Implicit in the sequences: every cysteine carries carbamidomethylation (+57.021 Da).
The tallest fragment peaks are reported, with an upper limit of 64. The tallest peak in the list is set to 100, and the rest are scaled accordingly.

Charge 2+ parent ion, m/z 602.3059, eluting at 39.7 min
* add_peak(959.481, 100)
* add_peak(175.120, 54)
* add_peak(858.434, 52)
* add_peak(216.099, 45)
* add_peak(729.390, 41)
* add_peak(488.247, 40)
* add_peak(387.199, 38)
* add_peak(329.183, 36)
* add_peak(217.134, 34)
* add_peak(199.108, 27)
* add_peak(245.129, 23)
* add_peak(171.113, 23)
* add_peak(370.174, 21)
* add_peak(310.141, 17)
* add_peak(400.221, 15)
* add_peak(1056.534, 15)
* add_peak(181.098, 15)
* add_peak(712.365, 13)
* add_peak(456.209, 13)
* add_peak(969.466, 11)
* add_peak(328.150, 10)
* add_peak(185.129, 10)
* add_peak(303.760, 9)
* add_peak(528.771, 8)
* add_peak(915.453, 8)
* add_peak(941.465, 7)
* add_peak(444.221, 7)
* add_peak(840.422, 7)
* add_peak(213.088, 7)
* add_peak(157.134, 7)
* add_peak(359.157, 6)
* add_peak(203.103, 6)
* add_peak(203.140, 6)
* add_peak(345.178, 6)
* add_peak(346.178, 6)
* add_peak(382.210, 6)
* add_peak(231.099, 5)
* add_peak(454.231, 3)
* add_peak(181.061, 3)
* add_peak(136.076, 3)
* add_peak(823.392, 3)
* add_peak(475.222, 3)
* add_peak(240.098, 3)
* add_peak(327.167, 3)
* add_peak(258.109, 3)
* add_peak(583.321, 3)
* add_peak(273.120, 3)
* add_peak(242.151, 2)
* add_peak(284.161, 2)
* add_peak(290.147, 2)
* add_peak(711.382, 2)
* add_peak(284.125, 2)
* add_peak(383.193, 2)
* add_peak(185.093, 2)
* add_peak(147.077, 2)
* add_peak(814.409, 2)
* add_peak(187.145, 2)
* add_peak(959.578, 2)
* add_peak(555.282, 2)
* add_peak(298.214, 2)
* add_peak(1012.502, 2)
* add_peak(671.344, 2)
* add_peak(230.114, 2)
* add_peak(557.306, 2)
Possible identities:
1. FPTEQLTPDR, 99%
PTMs: none | Elemental formula: C53H82N14O18 | Calculated monoisotopic mass: 1202.5932 Da | Share of listed intensity explained: 75% | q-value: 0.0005 | Protein: Myeloperoxidase (MPO, F7BZ88) | Location: 211-220 | Taxon: Equus caballus
Fragment assignments:
- internal-PT-CO, 171.113
- y1, 175.120
- internal-PT-H2O, 181.098
- internal-PD-CO, 185.093
- internal-PT, 199.108
- internal-TE-CO, 203.103
- internal-PD, 213.088
- a2, 217.134
- internal-EQ-CO, 230.114
- internal-TE, 231.099
- internal-EQ-H2O, 240.098
- internal-QL, 242.151
- b2, 245.129
- internal-EQ, 258.109
- y2-NH3, 273.120
- y2, 290.147
- internal-PTE-H2O, 310.141
- internal-PTE, 328.150
- b3, 346.178
- internal-TEQ, 359.157
- y3-NH3, 370.174
- y3, 387.199
- internal-PTEQ, 456.209
- b4, 475.222
- y4, 488.247
- y9^2, 528.771
- y5-H2O, 583.321
- y6-H2O, 711.382
- y6-NH3, 712.365
- y6, 729.390
- y7-H2O, 840.422
- y7, 858.434
- y8-H2O, 941.465
- y8, 959.481
- y9, 1056.534

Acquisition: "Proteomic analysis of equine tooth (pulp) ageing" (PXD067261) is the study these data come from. The sample was taken from Equus caballus. The sample: material: dental pulp of cheek tooth; extract: guanidine hydrochloride extract. The protease used was trypsin. These spectra were measured on Q Exactive HF.